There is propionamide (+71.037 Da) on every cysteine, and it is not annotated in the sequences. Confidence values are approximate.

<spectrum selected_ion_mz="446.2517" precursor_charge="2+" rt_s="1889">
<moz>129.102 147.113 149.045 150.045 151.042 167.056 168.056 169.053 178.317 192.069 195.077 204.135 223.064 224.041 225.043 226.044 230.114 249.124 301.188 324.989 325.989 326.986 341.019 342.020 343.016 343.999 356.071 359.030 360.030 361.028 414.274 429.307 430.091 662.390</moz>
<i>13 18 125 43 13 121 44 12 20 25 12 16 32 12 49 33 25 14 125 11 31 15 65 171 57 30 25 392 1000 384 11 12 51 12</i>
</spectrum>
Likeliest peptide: TQTFIPGK (90%)
Chemical formula: C41H66N10O12 | Monoisotopic mass: 890.4862 Da | Mass error: +3.0 ppm | Cleavages seen: 5 of 7 | Measured neutral mass: 890.489 Da | Order not fixed by the main ion series: T1-Q2, T3-F4
Fragment annotation: 129.10 y1-H2O; 147.11 y1; 204.14 y2; 230.11 b2; 301.19 y3; 414.27 y4; 662.39 y6

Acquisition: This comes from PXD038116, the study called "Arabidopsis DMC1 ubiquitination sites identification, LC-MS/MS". Sample details: organism: Arabidopsis thaliana; material: recombinant DMC1 protein purified from Escherichia coli; treatment: in vitro ubiquitination assay. Protease used: trypsin. The measurements were made on Orbitrap Fusion Lumos.